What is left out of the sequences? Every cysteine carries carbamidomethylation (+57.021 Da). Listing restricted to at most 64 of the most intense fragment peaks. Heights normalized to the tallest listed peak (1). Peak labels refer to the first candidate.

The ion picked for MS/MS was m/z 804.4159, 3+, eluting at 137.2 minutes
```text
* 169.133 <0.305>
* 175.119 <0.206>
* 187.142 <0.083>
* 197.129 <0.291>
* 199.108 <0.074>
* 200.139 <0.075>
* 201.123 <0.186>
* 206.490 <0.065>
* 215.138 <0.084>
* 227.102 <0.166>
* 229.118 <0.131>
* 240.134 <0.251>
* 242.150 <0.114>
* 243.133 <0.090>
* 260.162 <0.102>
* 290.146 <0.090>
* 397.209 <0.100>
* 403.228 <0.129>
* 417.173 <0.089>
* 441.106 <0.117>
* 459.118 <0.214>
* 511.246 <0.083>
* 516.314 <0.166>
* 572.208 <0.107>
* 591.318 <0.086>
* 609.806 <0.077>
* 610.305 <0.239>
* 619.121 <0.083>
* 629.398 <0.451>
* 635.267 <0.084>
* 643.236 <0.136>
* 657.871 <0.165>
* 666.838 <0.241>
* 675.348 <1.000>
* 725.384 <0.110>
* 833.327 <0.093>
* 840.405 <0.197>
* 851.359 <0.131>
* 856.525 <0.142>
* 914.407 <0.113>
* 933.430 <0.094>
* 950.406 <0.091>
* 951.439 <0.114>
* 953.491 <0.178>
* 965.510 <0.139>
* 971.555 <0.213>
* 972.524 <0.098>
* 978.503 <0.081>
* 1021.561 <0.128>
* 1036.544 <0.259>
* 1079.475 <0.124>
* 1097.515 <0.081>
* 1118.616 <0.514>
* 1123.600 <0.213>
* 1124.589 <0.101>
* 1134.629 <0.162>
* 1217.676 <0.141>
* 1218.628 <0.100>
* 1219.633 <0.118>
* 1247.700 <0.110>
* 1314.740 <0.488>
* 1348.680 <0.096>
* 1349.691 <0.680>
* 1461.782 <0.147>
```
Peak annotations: 175.12 -> y1, 290.15 -> y2, 403.23 -> y3, 417.17 -> b4-H2O, 516.31 -> y4, 629.40 -> y5, 657.87 -> y11++, 833.33 -> b8-H2O, 851.36 -> b8, 856.53 -> y7, 950.41 -> b9, 971.56 -> y8, 1079.48 -> b10-H2O, 1118.62 -> y9, 1217.68 -> y10, 1314.74 -> y11, 1461.78 -> y12
Likeliest peptide: EFTGSQNSVFPVFDNLLLLDR
Confidence: high, 90%
Mods: none
Precursor error: +3.7 ppm
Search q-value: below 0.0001

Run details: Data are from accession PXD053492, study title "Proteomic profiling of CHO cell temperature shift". Species: Cricetulus griseus. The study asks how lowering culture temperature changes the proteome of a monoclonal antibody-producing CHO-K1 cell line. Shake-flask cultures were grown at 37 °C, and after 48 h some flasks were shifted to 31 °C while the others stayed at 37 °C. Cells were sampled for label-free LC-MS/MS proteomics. Recorded for this sample: strain: CHO-K1 (monoclonal antibody producing); material: cells; medium: SFM-II; treatment: 37 °C (no shift). Protease for the digest: trypsin. Instrument and fragmentation method: Orbitrap Eclipse, HCD.